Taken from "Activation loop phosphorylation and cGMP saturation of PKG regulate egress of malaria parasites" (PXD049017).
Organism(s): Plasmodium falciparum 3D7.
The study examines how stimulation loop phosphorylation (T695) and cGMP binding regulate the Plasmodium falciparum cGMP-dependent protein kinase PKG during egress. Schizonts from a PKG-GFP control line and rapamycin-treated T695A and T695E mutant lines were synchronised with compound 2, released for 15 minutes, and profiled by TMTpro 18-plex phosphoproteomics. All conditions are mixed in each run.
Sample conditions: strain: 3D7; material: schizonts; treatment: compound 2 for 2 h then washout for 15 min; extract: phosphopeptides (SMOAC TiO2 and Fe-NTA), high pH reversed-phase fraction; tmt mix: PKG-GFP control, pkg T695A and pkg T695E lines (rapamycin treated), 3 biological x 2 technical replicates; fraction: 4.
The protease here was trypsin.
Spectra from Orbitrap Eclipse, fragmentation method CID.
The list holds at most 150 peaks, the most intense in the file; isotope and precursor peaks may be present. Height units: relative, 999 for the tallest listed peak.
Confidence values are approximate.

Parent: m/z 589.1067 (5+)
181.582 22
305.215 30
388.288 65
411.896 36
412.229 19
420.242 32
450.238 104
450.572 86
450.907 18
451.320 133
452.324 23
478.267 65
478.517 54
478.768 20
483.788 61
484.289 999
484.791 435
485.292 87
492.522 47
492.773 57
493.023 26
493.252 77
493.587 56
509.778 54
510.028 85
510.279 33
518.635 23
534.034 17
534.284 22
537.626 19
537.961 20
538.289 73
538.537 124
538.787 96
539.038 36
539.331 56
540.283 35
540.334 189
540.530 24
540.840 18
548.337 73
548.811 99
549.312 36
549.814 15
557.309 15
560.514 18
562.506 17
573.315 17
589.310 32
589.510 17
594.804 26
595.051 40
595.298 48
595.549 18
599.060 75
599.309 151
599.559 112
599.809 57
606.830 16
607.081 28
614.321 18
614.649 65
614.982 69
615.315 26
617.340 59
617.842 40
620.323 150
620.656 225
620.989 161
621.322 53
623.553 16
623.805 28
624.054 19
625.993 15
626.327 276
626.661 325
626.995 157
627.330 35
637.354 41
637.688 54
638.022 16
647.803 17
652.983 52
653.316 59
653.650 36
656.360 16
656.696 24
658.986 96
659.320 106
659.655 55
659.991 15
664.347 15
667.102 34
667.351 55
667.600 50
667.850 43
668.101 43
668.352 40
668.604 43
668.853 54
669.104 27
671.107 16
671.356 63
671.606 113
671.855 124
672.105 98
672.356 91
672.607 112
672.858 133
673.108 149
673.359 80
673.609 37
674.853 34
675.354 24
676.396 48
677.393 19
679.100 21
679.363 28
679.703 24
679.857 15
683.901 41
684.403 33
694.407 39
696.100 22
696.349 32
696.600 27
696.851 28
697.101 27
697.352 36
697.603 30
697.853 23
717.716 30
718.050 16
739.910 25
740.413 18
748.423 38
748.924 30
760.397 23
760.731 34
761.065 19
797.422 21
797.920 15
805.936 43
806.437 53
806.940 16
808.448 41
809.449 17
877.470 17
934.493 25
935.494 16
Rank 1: [TMTpro]-DK[TMTpro]DEHDEK[TMTpro]GS[Phospho]NENK[TMTpro] 0.99
Elemental formula: C96[13C]28H202N25[15N]8O45P | Monoisotopic mass: 2940.4972 Da | Precursor mass error: -0.0 ppm | Backbone bonds with an ion: 11 of 13 | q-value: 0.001 | Species: Plasmodium falciparum | Precursor neutral mass: 2940.497 Da | Residues the ladder does not order: K2-D3, E12-N13
Assignments: 305.215 intact tag | 411.896 b5(3+) | 412.229 b5(3+) 13C | 420.242 b1 | 450.238 b6(3+) | 450.572 b6(3+) 13C | 450.907 b6(3+) 13C2 | 451.320 y1 | 452.324 y1 13C | 484.289 b3(2+) | 484.791 b3(2+) 13C | 485.292 b3(2+) 13C2 | 493.252 b7(3+) | 493.587 b7(3+) 13C | 548.337 y2-NH3 | 548.811 b4(2+) | 549.312 b4(2+) 13C | 549.814 b4(2+) 13C2 | 617.340 b5(2+) | 617.842 b5(2+) 13C | 637.354 b8(3+) | 637.688 b8(3+) 13C | 638.022 b8(3+) 13C2 | 656.360 b9(3+) | 656.696 b9(3+) 13C | 658.986 y11(3+) | 659.320 y11(3+) 13C | 659.655 y11(3+) 13C2 | 659.991 y11(3+) 13C3 | 674.853 b6(2+) | 675.354 b6(2+) 13C | 676.396 y3-H2O | 683.901 y7-H3PO4(2+) | 684.403 y7-H3PO4(2+) 13C | 694.407 y3 | 748.423 y8-H3PO4(2+) | 748.924 y8-H3PO4(2+) 13C | 805.936 y9-H3PO4(2+) | 806.437 y9-H3PO4(2+) 13C | 806.940 y9-H3PO4(2+) 13C2 | 808.448 y4 | 809.449 y4 13C | 877.470 y5-H3PO4 | 934.493 y6-H3PO4 | 935.494 y6-H3PO4 13C